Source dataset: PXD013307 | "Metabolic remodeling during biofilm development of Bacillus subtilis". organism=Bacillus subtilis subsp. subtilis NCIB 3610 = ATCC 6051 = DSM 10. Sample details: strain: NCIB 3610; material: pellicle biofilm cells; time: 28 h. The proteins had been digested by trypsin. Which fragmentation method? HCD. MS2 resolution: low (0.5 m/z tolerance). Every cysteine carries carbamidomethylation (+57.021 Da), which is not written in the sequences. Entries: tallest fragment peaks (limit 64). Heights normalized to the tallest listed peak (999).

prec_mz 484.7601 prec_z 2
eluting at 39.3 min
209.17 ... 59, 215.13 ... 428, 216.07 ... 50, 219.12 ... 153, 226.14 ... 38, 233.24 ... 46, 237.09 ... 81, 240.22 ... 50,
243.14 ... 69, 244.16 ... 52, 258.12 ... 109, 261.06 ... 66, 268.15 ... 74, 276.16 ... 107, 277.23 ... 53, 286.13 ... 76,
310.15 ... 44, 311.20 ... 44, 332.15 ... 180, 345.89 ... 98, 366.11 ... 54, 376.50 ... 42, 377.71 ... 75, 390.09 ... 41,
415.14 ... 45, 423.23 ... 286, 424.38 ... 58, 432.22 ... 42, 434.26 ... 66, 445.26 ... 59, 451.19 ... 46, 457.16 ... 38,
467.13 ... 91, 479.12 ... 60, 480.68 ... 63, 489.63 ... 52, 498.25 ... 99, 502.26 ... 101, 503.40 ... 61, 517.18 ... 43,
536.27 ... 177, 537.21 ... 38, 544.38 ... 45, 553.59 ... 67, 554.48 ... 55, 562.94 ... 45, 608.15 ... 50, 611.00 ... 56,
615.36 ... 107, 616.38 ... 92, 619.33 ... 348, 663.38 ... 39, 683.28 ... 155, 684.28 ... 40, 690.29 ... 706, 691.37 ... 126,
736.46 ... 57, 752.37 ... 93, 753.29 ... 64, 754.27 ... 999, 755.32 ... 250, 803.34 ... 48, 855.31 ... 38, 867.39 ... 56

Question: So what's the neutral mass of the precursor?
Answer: 967.506 Da, i.e. (m/z − 1.00728) × 2.

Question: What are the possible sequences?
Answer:
- TLAM[Oxidation]IFEK (prob. 99%)

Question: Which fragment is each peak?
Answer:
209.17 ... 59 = ?, 215.13 ... 428 = b2, 216.07 ... 50 = ?, 219.12 ... 153 = ?, 226.14 ... 38 = ?, 233.24 ... 46 = ?, 237.09 ... 81 = ?, 240.22 ... 50 = ?,
243.14 ... 69 = ?, 244.16 ... 52 = ?, 258.12 ... 109 = a3 or y2-H2O, 261.06 ... 66 = ?, 268.15 ... 74 = b3-H2O, 276.16 ... 107 = y2, 277.23 ... 53 = ?, 286.13 ... 76 = b3,
310.15 ... 44 = ?, 311.20 ... 44 = ?, 332.15 ... 180 = ?, 345.89 ... 98 = ?, 366.11 ... 54 = ?, 376.50 ... 42 = ?, 377.71 ... 75 = y6++, 390.09 ... 41 = ?,
415.14 ... 45 = b4-H2O, 423.23 ... 286 = y3, 424.38 ... 58 = y3 13C, 432.22 ... 42 = ?, 434.26 ... 66 = ?, 445.26 ... 59 = ?, 451.19 ... 46 = ?, 457.16 ... 38 = ?,
467.13 ... 91 = ?, 479.12 ... 60 = ?, 480.68 ... 63 = ?, 489.63 ... 52 = ?, 498.25 ... 99 = ?, 502.26 ... 101 = ?, 503.40 ... 61 = ?, 517.18 ... 43 = ?,
536.27 ... 177 = y4, 537.21 ... 38 = y4 13C, 544.38 ... 45 = ?, 553.59 ... 67 = ?, 554.48 ... 55 = ?, 562.94 ... 45 = ?, 608.15 ... 50 = ?, 611.00 ... 56 = ?,
615.36 ... 107 = ?, 616.38 ... 92 = ?, 619.33 ... 348 = ?, 663.38 ... 39 = ?, 683.28 ... 155 = y5, 684.28 ... 40 = y5 13C, 690.29 ... 706 = ?, 691.37 ... 126 = ?,
736.46 ... 57 = ?, 752.37 ... 93 = ?, 753.29 ... 64 = ?, 754.27 ... 999 = y6, 755.32 ... 250 = y6 13C, 803.34 ... 48 = ?, 855.31 ... 38 = ?, 867.39 ... 56 = y7

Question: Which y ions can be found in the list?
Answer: y2, y3, y4, y5, y6 and y7.

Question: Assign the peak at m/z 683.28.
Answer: Ion: y5. m/z: 683.28. Corresponds to the last 5 residues (MIFEK), charge 1+.